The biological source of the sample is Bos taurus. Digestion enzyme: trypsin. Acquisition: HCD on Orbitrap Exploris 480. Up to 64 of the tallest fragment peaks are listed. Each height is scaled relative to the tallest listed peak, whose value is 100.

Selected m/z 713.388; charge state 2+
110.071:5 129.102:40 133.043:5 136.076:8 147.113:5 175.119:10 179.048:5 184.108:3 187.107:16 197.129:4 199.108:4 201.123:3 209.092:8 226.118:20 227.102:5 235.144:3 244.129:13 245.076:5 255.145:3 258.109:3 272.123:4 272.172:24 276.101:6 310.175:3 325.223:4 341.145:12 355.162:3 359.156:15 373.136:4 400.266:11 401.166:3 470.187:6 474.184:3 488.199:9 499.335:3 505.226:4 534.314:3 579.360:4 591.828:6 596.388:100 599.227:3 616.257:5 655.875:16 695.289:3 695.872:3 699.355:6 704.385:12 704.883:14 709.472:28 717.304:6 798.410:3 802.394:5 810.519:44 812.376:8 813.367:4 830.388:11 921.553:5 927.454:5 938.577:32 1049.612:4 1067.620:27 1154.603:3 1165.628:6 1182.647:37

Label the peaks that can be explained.
mz,ion
596.388,y5
810.519,y7
1182.647,y10
938.577,y8
709.472,y6
1067.620,y9
272.172,y2
226.118,b2-H2O
655.875,y11++
359.156,b3
704.883,precursor-H2O++ 13C
244.129,b2
704.385,precursor-H2O++
341.145,b3-H2O
830.388,b7
400.266,y3
175.119,y1
488.199,b4
812.376,b7-H2O
591.828,y10++
1165.628,y10-NH3
470.187,b4-H2O
717.304,b6
921.553,y8-NH3
616.257,b5
227.102,b2-NH3
245.076,internal DE
802.394,a7
197.129,internal PV
579.360,y5-NH3
1049.612,y9-H2O
813.367,b7-NH3
325.223,internal PVK
373.136,internal DEQ
534.314,y9++
599.227,b5-NH3
499.335,y4
255.145,y2-NH3
1154.603,b10
258.109,internal EQ
474.184,internal DEQT

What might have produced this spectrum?
DKDEQTLPVKPR
Estimated confidence: 0.99
Not ruled out: none in contention